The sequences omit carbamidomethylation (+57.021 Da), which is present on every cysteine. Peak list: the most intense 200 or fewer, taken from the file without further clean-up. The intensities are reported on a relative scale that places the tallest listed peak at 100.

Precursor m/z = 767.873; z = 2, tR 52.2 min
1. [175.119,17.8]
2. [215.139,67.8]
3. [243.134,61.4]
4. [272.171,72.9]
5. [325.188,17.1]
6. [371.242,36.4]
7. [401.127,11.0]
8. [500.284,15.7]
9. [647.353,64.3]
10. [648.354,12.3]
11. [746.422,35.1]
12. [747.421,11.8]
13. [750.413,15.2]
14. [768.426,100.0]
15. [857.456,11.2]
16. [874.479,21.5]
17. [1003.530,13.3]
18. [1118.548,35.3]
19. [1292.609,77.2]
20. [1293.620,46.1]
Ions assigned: y1+ = 175.119 | a2+ = 215.139 | b2+ = 243.134 | y2+ = 272.171 | y3+ = 371.242 | y4+ = 500.284 | y5+ = 647.353 | y5+ isotope = 648.354 | y6+ = 746.422 | y6+ isotope = 747.421 | y7-NH3+ = 857.456 | y7+ = 874.479 | y8+ = 1003.530 | y9+ = 1118.548 | y11+ = 1292.609 | y11+ isotope = 1293.620
First choice: LESSDEQVFEVPR
Chance of being right: 99%
PTMs: none
Chemical formula: C66H103N17O25
Theoretical neutral mass: 1533.7311 Da
Bond coverage: 10 of 12
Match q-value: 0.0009
Neutral mass: 1533.731 Da
Order not shown by the fragments: L1-E2

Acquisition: Sample details: organism: Medusavirus; material: purified virus particles; extract: whole virion proteins, tryptic digest; genome: AP018495. Proteolysis: trypsin. Source instrument: Q Exactive Plus.